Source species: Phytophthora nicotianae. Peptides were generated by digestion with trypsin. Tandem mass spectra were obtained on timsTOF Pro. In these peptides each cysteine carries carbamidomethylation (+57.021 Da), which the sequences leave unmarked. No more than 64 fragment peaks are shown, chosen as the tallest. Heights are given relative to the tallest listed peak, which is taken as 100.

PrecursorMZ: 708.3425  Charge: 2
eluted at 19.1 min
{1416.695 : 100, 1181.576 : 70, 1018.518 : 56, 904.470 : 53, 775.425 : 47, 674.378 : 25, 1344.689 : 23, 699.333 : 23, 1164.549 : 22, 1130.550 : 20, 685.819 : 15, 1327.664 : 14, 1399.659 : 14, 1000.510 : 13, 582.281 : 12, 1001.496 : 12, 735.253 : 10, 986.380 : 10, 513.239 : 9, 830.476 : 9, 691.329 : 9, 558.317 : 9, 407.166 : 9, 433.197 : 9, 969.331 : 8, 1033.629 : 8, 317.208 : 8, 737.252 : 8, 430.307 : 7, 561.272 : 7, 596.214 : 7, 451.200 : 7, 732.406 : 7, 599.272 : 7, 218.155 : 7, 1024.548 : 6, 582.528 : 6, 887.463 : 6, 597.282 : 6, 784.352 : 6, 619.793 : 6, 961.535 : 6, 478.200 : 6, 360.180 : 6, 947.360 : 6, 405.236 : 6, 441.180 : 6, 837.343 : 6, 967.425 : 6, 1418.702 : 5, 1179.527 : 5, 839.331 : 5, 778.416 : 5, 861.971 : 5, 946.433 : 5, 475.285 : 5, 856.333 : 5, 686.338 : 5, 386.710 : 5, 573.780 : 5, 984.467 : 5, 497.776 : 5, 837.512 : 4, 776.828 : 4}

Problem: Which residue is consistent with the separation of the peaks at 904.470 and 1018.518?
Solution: Between the peaks lies a gap of 114.048, matching asparagine (N), for which the residue mass is 114.043.

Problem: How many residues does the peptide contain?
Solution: A total of 12 residues.

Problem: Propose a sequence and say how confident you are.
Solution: AYYNETDEIVAK
Estimated probability: 99%
Alternative assignments: none

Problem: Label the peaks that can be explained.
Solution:
  218.16 y2
  430.31 y4
  674.38 y6
  775.43 y7
  904.47 y8
  1018.52 y9
  1181.58 y10
  986.38 b8
  1000.51 y9-18
  1001.50 y9-17
  1164.55 y10-17
  582.28 y10-18^2
  839.33 b7-18
  699.33 precursor-18^2
  441.18 int. YYN